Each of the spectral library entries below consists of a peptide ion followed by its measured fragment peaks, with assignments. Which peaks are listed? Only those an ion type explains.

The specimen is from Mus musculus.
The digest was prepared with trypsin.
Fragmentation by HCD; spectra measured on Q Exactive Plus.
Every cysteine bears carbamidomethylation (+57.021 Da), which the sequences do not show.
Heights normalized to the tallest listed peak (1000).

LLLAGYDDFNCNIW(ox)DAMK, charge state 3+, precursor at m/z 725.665
(159.092 91) [imm(W)];
(199.180 749) [a2];
(227.175 795) [b2];
(242.149 407) [int LAG];
(278.153 101) [y2];
(298.209 60) [int LLA];
(318.109 62) [int DAM];
(324.642 94) [y5-H2O(2+)];
(340.258 105) [b3];
(349.191 205) [y3];
(464.216 117) [y4];
(520.186 61) [int W(ox)DAM];
(648.279 1000) [y5-H2O];
(666.291 259) [y5];
(779.370 99) [y6];
(861.432 101) [b8];
(893.416 70) [y7];
(1053.451 77) [y8]
Estimated confidence: highly likely, 90%